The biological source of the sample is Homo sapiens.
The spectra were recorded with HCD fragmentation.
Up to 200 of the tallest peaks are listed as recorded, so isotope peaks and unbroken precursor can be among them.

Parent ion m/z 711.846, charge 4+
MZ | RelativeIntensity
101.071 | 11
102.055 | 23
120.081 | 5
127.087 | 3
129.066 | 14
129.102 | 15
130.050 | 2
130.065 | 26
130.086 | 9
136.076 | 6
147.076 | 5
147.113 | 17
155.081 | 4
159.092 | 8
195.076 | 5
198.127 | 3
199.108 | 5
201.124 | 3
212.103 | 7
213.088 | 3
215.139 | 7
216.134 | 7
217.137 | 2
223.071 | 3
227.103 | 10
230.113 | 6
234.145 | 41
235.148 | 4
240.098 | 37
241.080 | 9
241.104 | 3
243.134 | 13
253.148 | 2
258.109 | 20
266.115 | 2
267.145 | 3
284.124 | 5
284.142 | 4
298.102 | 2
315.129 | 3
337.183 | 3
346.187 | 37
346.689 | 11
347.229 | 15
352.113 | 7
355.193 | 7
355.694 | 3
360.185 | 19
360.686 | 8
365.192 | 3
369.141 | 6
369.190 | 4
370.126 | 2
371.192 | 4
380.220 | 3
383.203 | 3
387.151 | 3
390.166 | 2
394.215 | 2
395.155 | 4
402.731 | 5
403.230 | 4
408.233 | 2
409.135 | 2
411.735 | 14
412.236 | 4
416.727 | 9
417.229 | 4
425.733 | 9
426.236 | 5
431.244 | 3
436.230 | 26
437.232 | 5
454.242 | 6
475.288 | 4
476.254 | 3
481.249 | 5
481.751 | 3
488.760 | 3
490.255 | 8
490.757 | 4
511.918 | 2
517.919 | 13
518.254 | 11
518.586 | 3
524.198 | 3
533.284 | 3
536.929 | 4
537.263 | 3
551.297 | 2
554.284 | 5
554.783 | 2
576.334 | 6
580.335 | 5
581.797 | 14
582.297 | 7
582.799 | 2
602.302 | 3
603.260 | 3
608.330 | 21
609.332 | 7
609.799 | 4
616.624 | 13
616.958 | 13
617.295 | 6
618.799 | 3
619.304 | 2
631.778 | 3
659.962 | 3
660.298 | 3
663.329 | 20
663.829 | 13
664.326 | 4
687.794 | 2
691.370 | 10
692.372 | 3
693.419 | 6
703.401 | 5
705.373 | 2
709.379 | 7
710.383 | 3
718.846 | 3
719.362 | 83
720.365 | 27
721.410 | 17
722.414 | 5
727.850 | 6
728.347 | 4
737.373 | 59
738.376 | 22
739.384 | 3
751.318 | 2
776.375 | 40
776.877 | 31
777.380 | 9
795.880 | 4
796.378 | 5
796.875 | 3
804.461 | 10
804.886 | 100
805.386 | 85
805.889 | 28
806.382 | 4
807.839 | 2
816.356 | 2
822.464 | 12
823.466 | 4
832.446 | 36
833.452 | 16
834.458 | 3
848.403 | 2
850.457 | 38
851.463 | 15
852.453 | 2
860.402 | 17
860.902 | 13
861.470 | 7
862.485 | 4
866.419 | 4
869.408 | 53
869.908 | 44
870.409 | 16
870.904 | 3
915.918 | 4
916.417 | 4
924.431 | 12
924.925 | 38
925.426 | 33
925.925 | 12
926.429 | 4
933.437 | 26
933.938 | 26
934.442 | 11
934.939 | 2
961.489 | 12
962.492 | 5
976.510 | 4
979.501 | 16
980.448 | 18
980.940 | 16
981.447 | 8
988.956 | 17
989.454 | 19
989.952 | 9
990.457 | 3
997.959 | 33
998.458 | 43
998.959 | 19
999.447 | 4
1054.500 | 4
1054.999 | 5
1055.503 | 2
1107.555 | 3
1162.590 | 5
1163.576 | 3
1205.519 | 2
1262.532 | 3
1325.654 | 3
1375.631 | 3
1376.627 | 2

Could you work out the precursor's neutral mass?
Take the m/z, subtract 1.00728, multiply what remains by 4, and you get 2843.355 Da.

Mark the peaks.
- y1 +K, 147.113
- y2 +S, 234.145
- y3 +I, 347.229
- y4 +Q, 475.288
- y5 +T, 576.334
- y6 +E, 705.373
- y7(2+) +R, 431.244
- y8 +D, 976.510
- y8(2+), 488.760
- y9 +W, 1162.590
- y9(2+), 581.797
- y10 +Y, 1325.654
- y10(2+), 663.329
- y11(2+) +E, 727.850
- y12(2+) +P, 776.375
- y12(3+), 517.919
- y13(2+) +G, 804.886
- y13(3+), 536.929
- y14(2+) +E, 869.408
- y15(2+) +Q, 933.437
- y16(2+) +E, 997.959
- y17(2+) +I, 1054.500
- b2 +EP, 227.103
- b3 +R, 383.203
- b4 +A, 454.242
- b5 +P, 551.297
- b6 +W, 737.373
- b6(2+), 369.190
- b7 +I, 850.457
- b7(2+), 425.733
- b8 +E, 979.501
- b8(2+), 490.255
- b9 +Q, 1107.555
- b9(2+), 554.284
- b10(2+) +E, 618.799
- y1-H2O, 129.102
- y1-NH3, 130.086
- y2-H2O, 216.134
- y11-H2O(2+), 718.846
- y13-H2O(2+), 795.880
- y13-NH3(2+), 796.378
- y14-H2O(2+), 860.402
- y15-H2O(2+), 924.431
- y15-NH3(2+), 924.925
- y16-H2O(2+), 988.956
- b3-H2O, 365.192
- b4-H2O, 436.230
- b5-H2O, 533.284
- b5-H2O(2+), 267.145
- b6-H2O, 719.362
- b6-H2O(2+), 360.185
- b7-H2O, 832.446
- b7-H2O(2+), 416.727
- b8-H2O, 961.489
- b8-H2O(2+), 481.249
- b10-H2O(2+), 609.799
- a1, 102.055
- a2, 199.108
- a6, 709.379
- a7, 822.464
- internal-GP-CO, 127.087
- internal-GP, 155.081
- internal-IS, 201.124
- internal-TQ-H2O, 212.103
- internal-IE-CO, 215.139
- internal-TQ, 230.113
- internal-EQ-H2O, 240.098
- internal-IE, 243.134
- internal-EQ, 258.109
- internal-EGP-H2O, 266.115
- internal-EGP, 284.124
- internal-QEG, 315.129
- internal-EQE-H2O, 369.141
- internal-IEQ, 371.192
- internal-EQE, 387.151
- internal-PEY, 390.166
- internal-PRAPW, 608.330
- internal-PRAPWI, 721.410
- Imm-Q, 101.071
- Imm-Y, 136.076
- Imm-W, 159.092
- y2-H2O isotope, 217.137
- y2 isotope, 235.148
- b6-H2O(2+) isotope, 360.686
- b7-H2O(2+) isotope, 417.229
- b7(2+) isotope, 426.236
- b4-H2O isotope, 437.232
- b8-H2O(2+) isotope, 481.751
- b8(2+) isotope, 490.757
- y12(3+) isotope, 518.254
- y12(3+) 2nd isotope, 518.586
- y13(3+) isotope, 537.263
- b9(2+) isotope, 554.783
- y9(2+) isotope, 582.297
- y9(2+) 2nd isotope, 582.799
- internal-PRAPW isotope, 609.332
- b10(2+) isotope, 619.304
- y10(2+) isotope, 663.829
- y10(2+) 2nd isotope, 664.326
- a6 isotope, 710.383
- b6-H2O isotope, 720.365
- internal-PRAPWI isotope, 722.414
- y11(2+) isotope, 728.347
- b6 isotope, 738.376
- b6 2nd isotope, 739.384
- y12(2+) isotope, 776.877
- y12(2+) 2nd isotope, 777.380
- y13-NH3(2+) isotope, 796.875
- y13(2+) isotope, 805.386
- y13(2+) 2nd isotope, 805.889
- a7 isotope, 823.466
- b7-H2O isotope, 833.452
- b7-H2O 2nd isotope, 834.458
- b7 isotope, 851.463
- y14-H2O(2+) isotope, 860.902
- y14(2+) isotope, 869.908
- y14(2+) 2nd isotope, 870.409
- y14(2+) 3rd isotope, 870.904
- y15-NH3(2+) isotope, 925.426
- y15-NH3(2+) 2nd isotope, 925.925
- y15-NH3(2+) 3rd isotope, 926.429
- y15(2+) isotope, 933.938
- y15(2+) 2nd isotope, 934.442
- y15(2+) 3rd isotope, 934.939
- b8-H2O isotope, 962.492
- y16-H2O(2+) isotope, 989.454
- y16-H2O(2+) 2nd isotope, 989.952
- y16-H2O(2+) 3rd isotope, 990.457
- y16(2+) isotope, 998.458
- y16(2+) 2nd isotope, 998.959
- y17(2+) isotope, 1054.999
- y17(2+) 2nd isotope, 1055.503

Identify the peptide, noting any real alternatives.
EPRAPWIEQEGPEYWDRETQISK (99%)

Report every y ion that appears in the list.
y1, y2, y3, y4, y5, y6, y7, y8, y9, y10, y11, y12, y13, y14, y15, y16 and y17.